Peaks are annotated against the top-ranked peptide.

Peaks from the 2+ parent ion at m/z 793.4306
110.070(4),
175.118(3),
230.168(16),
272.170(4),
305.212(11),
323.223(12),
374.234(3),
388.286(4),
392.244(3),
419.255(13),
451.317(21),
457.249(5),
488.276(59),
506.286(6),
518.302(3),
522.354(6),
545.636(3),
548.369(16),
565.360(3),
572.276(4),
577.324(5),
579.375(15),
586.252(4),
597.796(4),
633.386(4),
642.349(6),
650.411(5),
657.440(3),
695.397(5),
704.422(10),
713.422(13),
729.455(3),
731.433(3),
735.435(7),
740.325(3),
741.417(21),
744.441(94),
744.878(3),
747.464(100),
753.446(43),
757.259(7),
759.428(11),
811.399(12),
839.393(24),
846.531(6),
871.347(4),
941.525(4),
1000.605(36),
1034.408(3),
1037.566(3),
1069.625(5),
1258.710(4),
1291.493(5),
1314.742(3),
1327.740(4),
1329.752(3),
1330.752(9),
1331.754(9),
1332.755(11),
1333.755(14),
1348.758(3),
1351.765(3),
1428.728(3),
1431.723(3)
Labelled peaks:
| m/z | ion |
|---|---|
| 451.317 | y1 |
| 522.354 | y2 |
| 579.375 | y3 |
| 650.411 | y4 |
| 747.464 | y5 |
| 374.234 | y5 2+ |
| 846.531 | y6 |
| 1000.605 | y8 |
| 419.255 | b1 |
| 586.252 | b2 |
| 740.325 | b4 |
| 839.393 | b5 |
| 633.386 | y4-NH3 |
| 1069.625 | y9-H3PO4 |
| 488.276 | b2-H3PO4 |
| 642.349 | b4-H3PO4 |
| 741.417 | b5-H3PO4 |
| 1037.566 | b9-H3PO4 |
| 811.399 | a5 |
| 744.441 | precursor-H3PO4 2+ |
| 305.212 | cleaved tag |
Top candidate: [+304.2071]-NS[+79.9663]PGVPAGAK[+304.2071], 99%
Modifications: a TMTpro tag on the N-terminus, phosphorylation on S2 and a TMTpro tag on K10 | Calculated mass: 1584.8522 Da | Precursor mass error: -3.5 ppm | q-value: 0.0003 | Stretches of unproven order: P3-G4

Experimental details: Phosphoproteomics runs (pSer/pThr/pTyr) of TMT-labelled multiplexed samples, acquired in several TMT batches, each fractionated before LC-MS. The digest was prepared with trypsin. Ions fragmented via HCD.